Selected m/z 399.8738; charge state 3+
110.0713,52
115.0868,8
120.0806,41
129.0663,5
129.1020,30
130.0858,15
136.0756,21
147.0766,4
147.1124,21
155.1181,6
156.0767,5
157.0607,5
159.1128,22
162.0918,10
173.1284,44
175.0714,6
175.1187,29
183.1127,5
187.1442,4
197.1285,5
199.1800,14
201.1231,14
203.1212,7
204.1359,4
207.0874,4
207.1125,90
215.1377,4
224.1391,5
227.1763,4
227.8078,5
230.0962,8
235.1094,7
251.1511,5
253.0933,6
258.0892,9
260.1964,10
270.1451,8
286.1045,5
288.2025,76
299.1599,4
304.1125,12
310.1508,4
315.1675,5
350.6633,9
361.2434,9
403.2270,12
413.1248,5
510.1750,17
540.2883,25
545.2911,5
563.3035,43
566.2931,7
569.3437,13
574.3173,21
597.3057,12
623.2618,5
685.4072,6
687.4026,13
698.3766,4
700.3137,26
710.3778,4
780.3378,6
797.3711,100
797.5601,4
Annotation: 175.1187 = y1+ | 288.2025 = y2+ | 403.2270 = y3+ | 540.2883 = y4+ | 700.3137 = y5+ | 350.6633 = y5++ | 797.3711 = y6+ | 201.1231 = b2+ | 780.3378 = y6-NH3+ | 183.1127 = b2-H2O+ | 270.1451 = b3-H2O+ | 173.1284 = a2+ | 147.0766 = int(SS-CO) | 157.0607 = int(SS-H2O) | 175.0714 = int(SS) | 230.0962 = int(PC(cam)-CO) | 253.0933 = int(HD) | 258.0892 = int(PC(cam)) | 413.1248 = int(C(cam)HD) | 510.1750 = int(PC(cam)HD) | 623.2618 = int(PC(cam)HDI) | 110.0713 = Imm-H
Peptide call: LSSIPC(cam)HDIR (0.99)
Modifications: carbamidomethylation on C6
Elemental formula: C50H84N16O16S
Monoisotopic mass: 1196.5972 Da
Error: +2.0 ppm
Intensity explained: 47%
Backbone bonds with an ion: 7 of 9
From protein: Sphingosine-1-phosphate phosphatase 1 (Sgpp1, Q9JI99)
Location: 383-392
Organism: Mus musculus
Precursor neutral mass: 1196.600 Da
Order not fixed by the main ion series: L1-S2, S3-I4

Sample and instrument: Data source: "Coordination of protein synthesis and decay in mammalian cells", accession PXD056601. The analysed material came from Mus musculus. Digestion enzyme: trypsin. MS2 spectra: HCD, acquired on Orbitrap Exploris 480.